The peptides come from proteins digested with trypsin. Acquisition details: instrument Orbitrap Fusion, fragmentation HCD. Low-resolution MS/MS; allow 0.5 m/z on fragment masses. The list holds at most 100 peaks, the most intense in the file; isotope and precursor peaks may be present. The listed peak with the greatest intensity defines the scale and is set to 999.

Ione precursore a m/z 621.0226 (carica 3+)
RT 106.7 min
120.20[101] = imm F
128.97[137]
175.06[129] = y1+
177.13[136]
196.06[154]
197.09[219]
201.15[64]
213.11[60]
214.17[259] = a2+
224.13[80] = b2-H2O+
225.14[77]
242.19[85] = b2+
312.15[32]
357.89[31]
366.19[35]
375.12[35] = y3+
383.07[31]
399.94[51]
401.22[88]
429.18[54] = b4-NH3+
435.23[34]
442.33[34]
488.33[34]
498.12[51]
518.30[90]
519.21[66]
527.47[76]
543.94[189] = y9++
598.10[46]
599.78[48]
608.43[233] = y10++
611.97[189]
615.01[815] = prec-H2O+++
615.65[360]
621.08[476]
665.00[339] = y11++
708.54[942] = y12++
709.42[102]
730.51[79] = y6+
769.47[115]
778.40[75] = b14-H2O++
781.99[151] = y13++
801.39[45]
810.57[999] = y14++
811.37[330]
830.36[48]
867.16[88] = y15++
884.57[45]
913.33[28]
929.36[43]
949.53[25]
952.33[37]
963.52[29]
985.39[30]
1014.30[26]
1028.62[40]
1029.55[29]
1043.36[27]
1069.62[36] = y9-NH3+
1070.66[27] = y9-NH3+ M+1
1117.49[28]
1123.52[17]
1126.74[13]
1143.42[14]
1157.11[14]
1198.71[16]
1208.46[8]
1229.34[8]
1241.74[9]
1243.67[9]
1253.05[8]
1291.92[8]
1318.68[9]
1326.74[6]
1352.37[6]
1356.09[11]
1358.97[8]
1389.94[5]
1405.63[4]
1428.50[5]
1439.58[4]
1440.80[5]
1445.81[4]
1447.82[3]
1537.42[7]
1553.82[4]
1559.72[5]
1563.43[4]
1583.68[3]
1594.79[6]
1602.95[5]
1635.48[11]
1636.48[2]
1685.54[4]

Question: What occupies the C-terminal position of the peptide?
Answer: The residue is arginine (R).

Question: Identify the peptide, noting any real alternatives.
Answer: {"QLGFSLESIRELLSIR": "almost certain"}

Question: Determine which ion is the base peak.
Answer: The annotation at m/z 810.57 is y14++, which stands for the last 14 residues (GFSLESIRELLSIR), charge 2+.

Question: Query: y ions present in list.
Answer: y1, y3, y6, y9, y10, y11, y12, y13, y14 and y15.

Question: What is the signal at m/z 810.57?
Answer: At m/z 810.57: y14++, corresponding to the last 14 residues (GFSLESIRELLSIR), charge 2+.

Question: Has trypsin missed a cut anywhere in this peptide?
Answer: Yes, 1; the enzyme did not cut after R10.